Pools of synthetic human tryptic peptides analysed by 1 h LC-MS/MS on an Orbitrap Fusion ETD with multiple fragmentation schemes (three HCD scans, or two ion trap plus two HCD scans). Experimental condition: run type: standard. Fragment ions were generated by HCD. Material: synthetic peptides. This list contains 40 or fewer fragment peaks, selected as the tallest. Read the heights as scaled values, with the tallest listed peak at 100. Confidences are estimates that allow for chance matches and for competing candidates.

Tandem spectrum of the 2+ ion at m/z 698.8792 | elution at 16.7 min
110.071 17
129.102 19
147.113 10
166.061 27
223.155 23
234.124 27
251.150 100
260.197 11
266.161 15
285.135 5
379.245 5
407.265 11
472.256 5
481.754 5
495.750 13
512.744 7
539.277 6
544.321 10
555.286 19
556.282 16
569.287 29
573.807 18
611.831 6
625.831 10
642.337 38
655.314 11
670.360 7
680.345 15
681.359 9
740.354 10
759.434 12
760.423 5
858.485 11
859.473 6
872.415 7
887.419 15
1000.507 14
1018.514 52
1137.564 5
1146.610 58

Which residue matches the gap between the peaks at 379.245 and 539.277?
The residue mass of cysteine (C) with carbamidomethylation is 160.031, which matches the gap of 160.032.

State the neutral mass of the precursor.
1395.744 Da, where the mass equals 2 times (m/z − 1.00728).

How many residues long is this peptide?
A total of 11 residues.

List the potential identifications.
{"LHKC(cam)VSQHFLK": 0.99}

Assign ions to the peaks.
imm H at 110.071; y1-18 at 129.102; y1 at 147.113; a2 at 223.155; b2 at 251.150; y2 at 260.197; internal HK at 266.161; internal HF at 285.135; b3 at 379.245; y3 at 407.265; b8^2+ at 495.750; b4 at 539.277; y4 at 544.321; b9^2+ at 569.287; y9^2+ at 573.807; b10^2+ at 625.831; y10^2+ at 642.337; y7 at 858.485; y8-18 at 1000.507; y8 at 1018.514; b9 at 1137.564; y9 at 1146.610